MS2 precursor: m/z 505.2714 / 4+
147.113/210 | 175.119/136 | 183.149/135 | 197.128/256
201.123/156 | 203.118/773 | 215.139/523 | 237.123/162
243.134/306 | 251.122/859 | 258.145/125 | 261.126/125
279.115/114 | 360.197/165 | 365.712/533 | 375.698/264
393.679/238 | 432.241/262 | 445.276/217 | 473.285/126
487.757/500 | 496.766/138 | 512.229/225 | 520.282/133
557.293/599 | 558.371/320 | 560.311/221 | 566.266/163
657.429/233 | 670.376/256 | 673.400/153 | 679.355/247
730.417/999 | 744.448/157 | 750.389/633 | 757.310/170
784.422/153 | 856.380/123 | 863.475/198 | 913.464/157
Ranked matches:
- KLEADINELEIALD(-h2o)HANK | fairly high, 85%
Mass error: +4.2 ppm; Share of listed intensity explained: 33%; Taxon: Psylliodes chrysocephalus; Neutral mass: 2017.056 Da; Order not fixed by the main ion series: K1-D5, D14-N17
Ions assigned: y1 147.113, y7^2 375.698, y8^2 432.241, y9-18^2 487.757, y9^2 496.766, b5 557.293, y5 566.266, b6 670.376, y6 679.355, y7 750.389, b7 784.422, y8 863.475, b8 913.464

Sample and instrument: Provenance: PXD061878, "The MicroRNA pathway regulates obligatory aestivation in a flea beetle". Sample from Psylliodes chrysocephalus. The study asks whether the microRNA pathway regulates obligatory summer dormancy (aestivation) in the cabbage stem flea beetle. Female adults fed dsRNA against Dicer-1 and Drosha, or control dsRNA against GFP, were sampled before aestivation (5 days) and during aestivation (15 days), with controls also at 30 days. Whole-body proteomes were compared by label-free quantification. Recorded for this sample: material: whole body, adult females (pool of 4). Protein digestion was performed with trypsin. Data were collected with HCD fragmentation on Q Exactive.